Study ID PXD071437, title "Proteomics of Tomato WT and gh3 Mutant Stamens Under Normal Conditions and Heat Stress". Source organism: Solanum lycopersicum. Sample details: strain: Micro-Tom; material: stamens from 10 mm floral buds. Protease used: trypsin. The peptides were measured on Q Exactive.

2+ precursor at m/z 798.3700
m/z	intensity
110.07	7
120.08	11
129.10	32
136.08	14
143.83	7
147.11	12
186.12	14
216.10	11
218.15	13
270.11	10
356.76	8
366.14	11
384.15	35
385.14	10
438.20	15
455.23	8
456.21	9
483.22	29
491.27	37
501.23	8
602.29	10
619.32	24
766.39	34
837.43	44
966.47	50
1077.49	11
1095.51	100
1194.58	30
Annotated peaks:
y1 147.11
y2 218.15
y4 491.27
y5 619.32
y6 766.39
y7 837.43
y8 966.47
y9 1095.51
y10 1194.58
b5 501.23
y1-H2O 129.10
y5-NH3 602.29
y9-H2O 1077.49
b3-H2O 270.11
b4-H2O 384.15
b4-NH3 385.14
b5-H2O 483.22
TN internal 216.10
immonium F 120.08
Matches:
#1 EGTNVEEAFQC(cam)IAK	almost certain, 99%
Elemental formula: C67H106N18O25S
Mass error: -2.7 ppm
Matched intensity: 85%
Protein match: Ras-related protein Rab7 (LOC101263553, A0A3Q7ETC3)
Location: 161-174
Species: Solanum lycopersicum
Stretches of unproven order: E1-N4, C11-I12